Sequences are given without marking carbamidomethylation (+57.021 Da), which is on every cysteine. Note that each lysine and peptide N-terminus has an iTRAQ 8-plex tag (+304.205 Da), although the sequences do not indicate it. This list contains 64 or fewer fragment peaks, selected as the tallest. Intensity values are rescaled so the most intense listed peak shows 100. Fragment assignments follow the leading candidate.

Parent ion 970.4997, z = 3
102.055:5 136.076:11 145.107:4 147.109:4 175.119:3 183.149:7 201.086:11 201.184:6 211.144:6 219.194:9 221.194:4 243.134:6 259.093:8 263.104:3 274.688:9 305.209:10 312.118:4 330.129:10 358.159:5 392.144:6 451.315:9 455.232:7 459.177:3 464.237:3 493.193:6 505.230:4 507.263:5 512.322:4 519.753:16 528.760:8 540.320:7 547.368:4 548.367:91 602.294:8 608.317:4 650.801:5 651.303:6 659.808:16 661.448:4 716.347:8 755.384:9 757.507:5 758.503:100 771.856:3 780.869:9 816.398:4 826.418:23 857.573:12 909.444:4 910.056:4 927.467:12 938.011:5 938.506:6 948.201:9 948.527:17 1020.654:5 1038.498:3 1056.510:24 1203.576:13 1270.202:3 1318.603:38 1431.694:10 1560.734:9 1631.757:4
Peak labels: {"y1": 451.315, "y2": 548.367, "y2++": 274.688, "y3": 661.448, "y4": 758.503, "y5": 857.573, "b2": 507.263, "b3": 608.317, "b4": 755.384, "b5": 826.418, "b6": 927.467, "b7": 1056.510, "b8": 1203.576, "b9": 1318.603, "b10": 1431.694, "b11": 1560.734, "b12": 1631.757, "b7-H2O": 1038.498, "int(PL-CO)": 183.149, "int(EA)": 201.086, "int(PL)": 211.144, "int(LE)": 243.134, "int(EE)": 259.093, "int(EAE-H2O)": 312.118, "int(EAE)": 330.129, "int(DLE)": 358.159, "int(EFD)": 392.144, "int(TEFD)": 493.193, "int(EFDL)": 505.230, "immonium E": 102.055, "immonium Y": 136.076, "cleaved tag": 305.209}
Potential peptides: {"SDTFATEFDLEAEEYVPLPK": "99%"}
Mods: only the fixed ones
Bonds covered: 16 of 19
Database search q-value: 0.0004
Protein match: RuvB-like helicase (PTTT1_LOCUS55560, A0A8J9TPZ0)
Location: 225-244
Organism: Phaeodactylum tricornutum
Observed mass: 2908.477 Da
Order taken from the database: S1-D2, E13-Y15

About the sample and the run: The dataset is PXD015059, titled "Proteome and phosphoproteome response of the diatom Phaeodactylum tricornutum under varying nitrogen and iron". Species: Phaeodactylum tricornutum. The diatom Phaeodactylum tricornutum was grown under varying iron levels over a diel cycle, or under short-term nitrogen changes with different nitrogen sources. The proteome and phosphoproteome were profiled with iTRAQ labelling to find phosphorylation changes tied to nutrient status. Sample details: material: cells. Peptides were generated by digestion with trypsin. Mass spectrometer used: LTQ Orbitrap Velos.